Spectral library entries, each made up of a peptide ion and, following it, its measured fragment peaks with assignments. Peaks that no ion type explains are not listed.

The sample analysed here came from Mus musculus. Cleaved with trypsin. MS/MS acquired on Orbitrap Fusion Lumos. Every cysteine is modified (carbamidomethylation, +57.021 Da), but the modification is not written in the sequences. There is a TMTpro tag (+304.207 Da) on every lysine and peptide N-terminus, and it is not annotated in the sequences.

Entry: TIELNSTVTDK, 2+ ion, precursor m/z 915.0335
(305.216,376) = cleaved tag
(406.266,528) = b1
(451.320,707) = y1
(519.349,417) = b2
(566.350,267) = y2
(620.396,142) = a3
(648.393,999) = b3
(667.397,492) = y3
(761.477,436) = b4
(766.474,185) = y4
(875.516,360) = b5
(954.524,142) = y6
(962.546,253) = b6
(1045.593,157) = b7-18
(1063.598,189) = b7
(1068.586,191) = y7
Estimated confidence: very strong

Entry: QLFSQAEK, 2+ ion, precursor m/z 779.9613
(120.081,580) = imm F
(305.216,471) = cleaved tag
(405.281,232) = a1
(433.274,999) = b1
(451.322,575) = y1
(546.360,387) = b2
(580.365,252) = y2
(693.430,480) = b3
(866.498,136) = y5
(908.528,217) = b5
(979.565,157) = b6
(1013.559,202) = y6
(1108.604,175) = b7
Estimated confidence: very strong

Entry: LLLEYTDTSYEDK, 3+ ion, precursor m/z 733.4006
(102.056,191) = imm E
(136.076,999) = imm Y
(217.083,127) = internal TD
(418.302,337) = b1
(451.321,414) = y1
(531.387,396) = b2
(566.348,233) = y2
(644.471,455) = b3
(695.393,193) = y3
(773.513,839) = b4
(858.458,131) = y4
Estimated confidence: very strong

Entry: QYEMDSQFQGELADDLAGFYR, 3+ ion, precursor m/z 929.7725
(101.072,225) = imm Q
(102.056,161) = imm E
(104.053,194) = imm M
(120.081,637) = imm F
(136.076,270) = imm Y
(175.120,309) = y1
(186.089,92) = internal QG
(216.098,113) = internal SQ
(276.134,205) = internal QF
(302.103,92) = internal ADD
(315.130,126) = internal QGE
(321.158,127) = y2-17
(338.185,96) = y2
(433.277,589) = b1
(542.272,178) = y4
(596.341,398) = b2
(613.315,175) = y5
(725.382,999) = b3
(841.419,225) = y7
(856.433,242) = b4
(956.448,160) = y8
(971.452,472) = b5
(1027.490,384) = y9
(1040.484,133) = b6-18
(1058.480,110) = b6
(1140.573,163) = y10
(1169.534,100) = b7-17
(1186.542,239) = b7
(1326.648,372) = y12
Estimated confidence: very strong

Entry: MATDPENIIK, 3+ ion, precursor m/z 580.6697
(102.055,28) = imm E
(185.092,21) = internal DP-28
(199.108,93) = internal PE-28
(200.141,112) = internal NI-28
(213.089,26) = internal DP
(227.104,156) = internal PE
(228.134,21) = internal NI
(305.216,133) = cleaved tag
(341.147,153) = internal PEN
(436.258,155) = b1
(451.322,634) = y1
(507.295,132) = b2
(564.407,447) = y2
(590.330,48) = b3-18
(608.344,107) = b3
(677.492,58) = y3
(705.356,37) = b4-18
(723.369,999) = b4
(791.543,43) = y4
(921.472,29) = a6
(949.463,131) = b6
(1063.510,56) = b7
Estimated confidence: very strong